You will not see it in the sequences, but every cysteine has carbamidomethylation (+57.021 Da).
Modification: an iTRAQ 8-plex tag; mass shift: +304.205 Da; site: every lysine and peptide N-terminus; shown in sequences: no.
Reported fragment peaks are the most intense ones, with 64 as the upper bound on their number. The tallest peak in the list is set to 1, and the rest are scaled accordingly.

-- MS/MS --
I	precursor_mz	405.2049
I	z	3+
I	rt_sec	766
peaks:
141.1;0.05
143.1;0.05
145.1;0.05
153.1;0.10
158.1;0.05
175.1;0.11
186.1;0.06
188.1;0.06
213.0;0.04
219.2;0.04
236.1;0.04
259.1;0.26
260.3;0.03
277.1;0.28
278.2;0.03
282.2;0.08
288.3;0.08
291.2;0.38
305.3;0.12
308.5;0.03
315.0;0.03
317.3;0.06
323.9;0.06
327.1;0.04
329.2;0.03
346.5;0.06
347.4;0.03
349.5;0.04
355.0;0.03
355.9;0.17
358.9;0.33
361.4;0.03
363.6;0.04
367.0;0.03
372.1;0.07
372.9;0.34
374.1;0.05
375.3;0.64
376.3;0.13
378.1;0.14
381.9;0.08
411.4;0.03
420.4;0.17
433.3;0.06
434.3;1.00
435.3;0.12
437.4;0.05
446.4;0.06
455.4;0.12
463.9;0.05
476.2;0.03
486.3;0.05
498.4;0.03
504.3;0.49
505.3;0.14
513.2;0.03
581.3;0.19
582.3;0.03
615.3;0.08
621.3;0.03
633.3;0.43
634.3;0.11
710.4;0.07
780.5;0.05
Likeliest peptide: EM[Oxidation]EESIR (0.99)
Formula: C42[13C]7H84N13[15N]O19S | Theoretical neutral mass: 1212.5963 Da | Precursor error: -2.8 ppm | Matched intensity: 58% | Backbone bonds with an ion: 6 of 6 | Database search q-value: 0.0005 | Measured neutral mass: 1212.593 Da | Order not shown by the fragments: none
Peak assignments:
158.1,y1-NH3
175.1,y1
288.3,y2
291.2,b2 2+
317.3,y5 2+
355.9,b3 2+
375.3,y3
376.3,y3 isotope
420.4,b4 2+
434.3,b1
435.3,b1 isotope
504.3,y4
505.3,y4 isotope
581.3,b2
582.3,b2 isotope
615.3,y5-H2O
633.3,y5
634.3,y5 isotope
710.4,b3
780.5,y6

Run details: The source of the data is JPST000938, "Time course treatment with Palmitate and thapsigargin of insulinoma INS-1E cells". The analysed material came from Rattus rattus. Conditions of this sample: material: INS-1E insulinoma cells; strain: INS-1E. The peptides come from proteins digested with trypsin. Instrument: LTQ Orbitrap Velos; fragmentation: CID. Fragment masses are of low resolution, good to about 0.5 m/z.